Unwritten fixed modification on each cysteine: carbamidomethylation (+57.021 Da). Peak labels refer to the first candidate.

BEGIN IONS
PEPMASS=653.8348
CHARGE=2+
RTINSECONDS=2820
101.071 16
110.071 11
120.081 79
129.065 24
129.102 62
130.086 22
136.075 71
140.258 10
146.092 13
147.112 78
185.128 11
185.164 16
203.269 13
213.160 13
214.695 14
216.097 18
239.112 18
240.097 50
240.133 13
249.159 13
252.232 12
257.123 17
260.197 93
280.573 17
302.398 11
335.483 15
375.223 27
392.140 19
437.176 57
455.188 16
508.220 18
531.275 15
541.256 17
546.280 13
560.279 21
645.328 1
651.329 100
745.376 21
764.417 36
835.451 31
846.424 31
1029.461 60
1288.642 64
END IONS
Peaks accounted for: 101.071 (a1), 120.081 (F immonium), 129.102 (y1-H2O), 130.086 (y1-NH3), 147.112 (y1), 185.128 (int(AI)), 216.097 (int(NT)), 239.112 (b2-H2O), 240.097 (b2-NH3), 257.123 (b2), 260.197 (y2), 375.223 (y3), 392.140 (int(FED)), 455.188 (b4-NH3), 645.328 (precursor-NH3++), 651.329 (y5), 764.417 (y6), 835.451 (y7), 1029.461 (b9-H2O)
Candidates: {"QQNTAIFEDIK": "confident"}
Molecular formula: C57H91N15O20; Bond coverage: 7 of 10; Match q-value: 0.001; Protein match: FAD/NAD(P)-binding domain-containing protein (GSPATT00034742001, A0C397); Species: Paramecium tetraurelia

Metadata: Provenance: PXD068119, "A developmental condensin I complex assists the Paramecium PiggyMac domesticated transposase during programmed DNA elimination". Sampled organism(s): Paramecium tetraurelia. Enzymatic digestion was performed using trypsin. Tandem mass spectra were obtained on timsTOF Pro 2.